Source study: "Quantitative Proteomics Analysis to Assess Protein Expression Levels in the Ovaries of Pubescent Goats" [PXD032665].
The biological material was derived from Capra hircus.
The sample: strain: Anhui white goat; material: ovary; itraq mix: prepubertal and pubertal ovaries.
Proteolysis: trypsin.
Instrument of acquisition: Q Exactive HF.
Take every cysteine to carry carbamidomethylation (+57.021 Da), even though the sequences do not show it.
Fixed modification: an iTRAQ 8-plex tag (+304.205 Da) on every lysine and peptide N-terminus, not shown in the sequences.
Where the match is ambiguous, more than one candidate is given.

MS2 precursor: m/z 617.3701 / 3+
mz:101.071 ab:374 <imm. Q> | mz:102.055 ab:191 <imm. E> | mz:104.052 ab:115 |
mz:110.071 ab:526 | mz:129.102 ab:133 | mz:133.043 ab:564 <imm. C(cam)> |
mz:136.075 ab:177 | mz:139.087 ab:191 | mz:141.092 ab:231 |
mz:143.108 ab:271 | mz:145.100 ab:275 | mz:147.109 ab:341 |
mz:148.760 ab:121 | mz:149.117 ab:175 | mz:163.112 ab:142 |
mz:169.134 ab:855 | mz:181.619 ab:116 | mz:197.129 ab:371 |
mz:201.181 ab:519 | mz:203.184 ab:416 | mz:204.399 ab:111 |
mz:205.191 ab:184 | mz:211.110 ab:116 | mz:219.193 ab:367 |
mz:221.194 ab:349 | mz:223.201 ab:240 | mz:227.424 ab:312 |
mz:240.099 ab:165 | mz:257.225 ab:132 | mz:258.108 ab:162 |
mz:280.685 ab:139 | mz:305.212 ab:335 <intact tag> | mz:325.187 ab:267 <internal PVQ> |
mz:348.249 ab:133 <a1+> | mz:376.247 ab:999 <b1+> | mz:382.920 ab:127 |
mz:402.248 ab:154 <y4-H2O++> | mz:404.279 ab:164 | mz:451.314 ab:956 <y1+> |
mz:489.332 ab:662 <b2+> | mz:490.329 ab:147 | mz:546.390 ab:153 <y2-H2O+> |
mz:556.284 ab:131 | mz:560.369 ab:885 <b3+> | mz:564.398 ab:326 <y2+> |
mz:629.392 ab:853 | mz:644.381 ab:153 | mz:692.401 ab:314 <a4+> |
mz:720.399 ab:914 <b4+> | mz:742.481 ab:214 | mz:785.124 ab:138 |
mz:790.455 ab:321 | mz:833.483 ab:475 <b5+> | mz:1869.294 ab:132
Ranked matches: {"ALACIPVQELK": "99%"}
Mods: only the fixed ones | Molecular formula: C69[13C]14H144N20[15N]2O22S | Monoisotopic mass: 1849.0957 Da | Matched intensity: 44% | Cleavages seen: 7 of 10 | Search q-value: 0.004 | Stretches of unproven order: P6-E9